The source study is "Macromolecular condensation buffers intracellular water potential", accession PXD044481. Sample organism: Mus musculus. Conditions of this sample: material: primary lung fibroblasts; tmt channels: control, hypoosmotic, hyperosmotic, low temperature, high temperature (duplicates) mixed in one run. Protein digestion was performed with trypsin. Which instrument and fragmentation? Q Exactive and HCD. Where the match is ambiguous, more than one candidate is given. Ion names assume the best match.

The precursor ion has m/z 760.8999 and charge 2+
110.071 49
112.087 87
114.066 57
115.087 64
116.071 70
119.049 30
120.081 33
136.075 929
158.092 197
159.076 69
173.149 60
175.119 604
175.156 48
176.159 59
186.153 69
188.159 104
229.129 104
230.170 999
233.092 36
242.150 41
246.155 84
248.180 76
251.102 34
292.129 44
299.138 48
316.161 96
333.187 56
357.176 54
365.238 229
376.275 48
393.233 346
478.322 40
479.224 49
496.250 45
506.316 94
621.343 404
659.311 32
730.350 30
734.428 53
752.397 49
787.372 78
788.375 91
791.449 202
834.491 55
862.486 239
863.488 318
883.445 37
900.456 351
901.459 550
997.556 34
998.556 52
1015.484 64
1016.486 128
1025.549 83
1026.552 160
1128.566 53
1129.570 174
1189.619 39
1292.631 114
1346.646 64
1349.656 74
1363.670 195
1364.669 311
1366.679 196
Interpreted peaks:
y1 +R 175.119
y2 +A 246.155
y3 +S 333.187
y4 +Y 496.250
y5 +Y 659.311
y6 +A 730.350
y7 +G 787.372
y8 +L 900.456
y9 +D 1015.484
y10 +L 1128.566
b1 +[TMT6plex]-Y 393.233
b2 +L 506.316
b3 +D 621.343
b4 +L 734.428
b5 +G 791.449
b6 +A 862.486
b7 +Y 1025.549
y1-NH3 158.092
y2-NH3 229.129
y3-NH3 316.161
y4-NH3 479.224
a1 365.238
a2 478.322
a6 834.491
a7 997.556
internal-SA 159.076
internal-YS-H2O 233.092
internal-LGA 242.150
internal-YS 251.102
internal-GAY 292.129
internal-DLGA 357.176
immonium R-NH3 112.087
immonium Y 136.075
tag ion 230.170
Ranked matches:
  [TMT6plex]-YLDLGAYYSAR	99%
Modifications: a TMT 6/10/11-plex tag on the N-terminus | Calculated monoisotopic mass: 1519.7874 Da | Precursor mass error: -1.4 ppm | Explained intensity: 64% | Cleavages seen: 10 of 10 | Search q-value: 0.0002 | Organism: Mus musculus | Residues the ladder does not order: none